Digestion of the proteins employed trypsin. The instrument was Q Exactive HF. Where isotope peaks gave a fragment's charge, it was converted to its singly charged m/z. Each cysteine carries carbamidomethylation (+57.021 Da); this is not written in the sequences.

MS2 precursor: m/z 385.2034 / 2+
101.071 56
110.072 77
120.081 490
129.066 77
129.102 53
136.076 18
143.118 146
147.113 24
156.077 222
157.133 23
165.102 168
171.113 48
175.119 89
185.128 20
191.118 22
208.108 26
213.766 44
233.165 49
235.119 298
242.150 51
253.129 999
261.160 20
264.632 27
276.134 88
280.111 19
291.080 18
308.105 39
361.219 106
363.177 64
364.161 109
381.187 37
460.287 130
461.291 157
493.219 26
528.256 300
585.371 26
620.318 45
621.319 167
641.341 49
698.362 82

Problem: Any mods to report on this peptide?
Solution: Negative.

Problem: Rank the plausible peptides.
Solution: AGIFQPH
Confidence: 0.99

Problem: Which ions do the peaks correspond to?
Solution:
101.071 a2
110.072 imm. H
120.081 imm. F
129.066 b2
143.118 internal GI-CO
156.077 y1
171.113 internal GI
233.165 internal IF-CO
235.119 y2-H2O
242.150 b3
253.129 y2
261.160 internal IF
264.632 y4^2+
276.134 internal FQ
363.177 y3-H2O
364.161 y3-NH3
381.187 y3
528.256 y4
641.341 y5
698.362 y6

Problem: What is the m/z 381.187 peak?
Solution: The ion y3 gives the peak at m/z 381.187; it corresponds to the last 3 residues (QPH), charge 1+.

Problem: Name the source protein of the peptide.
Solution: Nuclear pore complex protein Nup155 (NUP155, O75694), residues 154 to 160.